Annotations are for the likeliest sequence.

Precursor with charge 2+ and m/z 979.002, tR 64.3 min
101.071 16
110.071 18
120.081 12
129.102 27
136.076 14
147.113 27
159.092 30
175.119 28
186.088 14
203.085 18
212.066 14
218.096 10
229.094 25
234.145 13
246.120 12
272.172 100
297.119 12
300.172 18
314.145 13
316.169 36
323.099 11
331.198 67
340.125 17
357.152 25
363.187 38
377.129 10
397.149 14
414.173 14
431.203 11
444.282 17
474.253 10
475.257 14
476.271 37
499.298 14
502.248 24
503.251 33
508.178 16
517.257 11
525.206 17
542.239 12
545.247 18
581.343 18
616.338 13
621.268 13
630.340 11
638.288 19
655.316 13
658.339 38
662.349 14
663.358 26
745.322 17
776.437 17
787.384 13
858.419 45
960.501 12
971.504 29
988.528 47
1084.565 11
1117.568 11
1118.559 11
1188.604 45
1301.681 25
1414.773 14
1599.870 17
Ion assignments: 147.113 -> y1, 234.145 -> y2, 331.198 -> y3, 444.282 -> y4, 581.343 -> y5, 988.528 -> y8, 1117.568 -> y9, 1188.604 -> y10, 1301.681 -> y11, 1414.773 -> y12, 229.094 -> b2, 357.152 -> b3, 414.173 -> b4, 655.316 -> b6, 129.102 -> y1-H2O, 971.504 -> y8-NH3, 212.066 -> b2-NH3, 340.125 -> b3-NH3, 397.149 -> b4-NH3, 525.206 -> b5-NH3, 638.288 -> b6-NH3, 314.145 -> int QGQ, 658.339 -> int PFYHL, 101.071 -> imm(Q), 110.071 -> imm(H), 120.081 -> imm(F), 136.076 -> imm(Y)
Best match: NNQGQLIAEPFYHLPSK via the M+1 peak - 90%
Mods: none
Molecular formula: C89H134N24O26
Share of listed intensity explained: 45%
Bond coverage: 13 of 16
From protein: Protein polybromo-1 (PBRM1, Q86U86)
Organism: Homo sapiens
Neutral mass: 1955.989 Da (M+1 peak)

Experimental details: Sample from Homo sapiens. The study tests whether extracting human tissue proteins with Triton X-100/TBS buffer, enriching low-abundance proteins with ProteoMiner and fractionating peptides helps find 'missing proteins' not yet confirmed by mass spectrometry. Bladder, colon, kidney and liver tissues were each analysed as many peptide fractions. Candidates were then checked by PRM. The sample: material: kidney tissue; method: LC-MS/MS, Q Exactive HF. The digest was prepared with trypsin. Fragmentation: HCD.